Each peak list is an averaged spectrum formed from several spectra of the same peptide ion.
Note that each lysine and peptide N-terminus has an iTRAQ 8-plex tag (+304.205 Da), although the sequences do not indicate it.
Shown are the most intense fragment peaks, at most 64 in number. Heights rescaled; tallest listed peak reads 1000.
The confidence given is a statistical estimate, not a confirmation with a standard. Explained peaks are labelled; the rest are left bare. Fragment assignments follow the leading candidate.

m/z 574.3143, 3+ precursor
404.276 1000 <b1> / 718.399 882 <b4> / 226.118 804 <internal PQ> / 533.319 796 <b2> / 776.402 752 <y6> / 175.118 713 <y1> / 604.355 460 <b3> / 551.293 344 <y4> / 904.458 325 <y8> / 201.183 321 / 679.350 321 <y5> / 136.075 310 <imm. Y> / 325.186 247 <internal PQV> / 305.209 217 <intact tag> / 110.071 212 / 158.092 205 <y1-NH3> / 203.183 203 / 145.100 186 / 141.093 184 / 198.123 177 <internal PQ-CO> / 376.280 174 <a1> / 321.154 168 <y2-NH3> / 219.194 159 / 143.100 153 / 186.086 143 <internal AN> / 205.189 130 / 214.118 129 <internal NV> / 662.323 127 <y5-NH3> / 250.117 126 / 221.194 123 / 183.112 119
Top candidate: VEANVGAPQVNYR (very high)
Modified residues: only the fixed ones
Formula: C68[13C]7H121N22[15N]O23
Share of listed intensity explained: 81%
Protein match: Elongation factor G, chloroplastic (CPEFG, Q9SI75)
Position in protein: 558-570
Protein's organism: Arabidopsis thaliana
Order not fixed by the main ion series: G6-A7, V10-Y12

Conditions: The sample was sourced from Arabidopsis thaliana. MS2 fragmentation method: HCD.